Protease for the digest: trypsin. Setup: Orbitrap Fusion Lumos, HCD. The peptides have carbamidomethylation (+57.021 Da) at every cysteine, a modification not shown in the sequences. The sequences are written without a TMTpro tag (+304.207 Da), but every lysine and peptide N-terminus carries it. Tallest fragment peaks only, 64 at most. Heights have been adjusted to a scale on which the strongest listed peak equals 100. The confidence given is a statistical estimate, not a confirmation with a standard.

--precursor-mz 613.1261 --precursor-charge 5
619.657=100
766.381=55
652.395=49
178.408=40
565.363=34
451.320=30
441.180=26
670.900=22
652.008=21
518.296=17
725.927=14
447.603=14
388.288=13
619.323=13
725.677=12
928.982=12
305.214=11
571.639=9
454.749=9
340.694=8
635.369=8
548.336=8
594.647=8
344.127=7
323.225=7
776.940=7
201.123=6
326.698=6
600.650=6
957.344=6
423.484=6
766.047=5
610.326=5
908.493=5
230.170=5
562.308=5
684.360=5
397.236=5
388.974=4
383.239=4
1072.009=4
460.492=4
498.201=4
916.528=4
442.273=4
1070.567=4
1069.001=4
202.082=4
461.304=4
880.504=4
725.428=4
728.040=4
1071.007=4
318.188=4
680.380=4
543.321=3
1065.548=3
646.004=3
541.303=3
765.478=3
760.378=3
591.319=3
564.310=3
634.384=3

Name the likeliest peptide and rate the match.
  HTHIDKPDCSGPPMDISNK (confidence 99%)

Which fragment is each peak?
619.657 is b11+++ | 766.381 is b15+++ | 652.395 is y3 | 565.363 is y2 | 451.320 is y1 | 441.180 is internal PPMD | 670.900 is b6++ | 652.008 is b12+++ | 518.296 is b8+++ | 447.603 is b6+++ | 928.982 is b11++ | 305.214 is tag ion | 571.639 is b9+++ | 454.749 is b5++ | 340.694 is b3++ | 635.369 is y3-NH3 | 548.336 is y2-NH3 | 344.127 is internal PMD | 776.940 is b8++ | 201.123 is internal IS | 326.698 is y3++ | 600.650 is b10+++ | 908.493 is b5 | 684.360 is b13+++ | 397.236 is b4++ | 442.273 is b1 | 202.082 is internal SN | 880.504 is y5 | 728.040 is b14+++ | 318.188 is y3-NH3++ | 680.380 is b3 | 543.321 is b2 | 765.478 is y4 | 634.384 is y3-H2O

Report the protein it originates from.
Transmembrane 9 superfamily member 2 (TM9SF2, Q99805), residues 242 to 260.

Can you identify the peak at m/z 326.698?
m/z 326.698 is identified as y3++, representing the last 3 residues (SNK), charge 2+.

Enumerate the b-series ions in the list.
b1, b2, b3, b4, b5, b6, b8, b9, b10, b11, b12, b13, b14 and b15.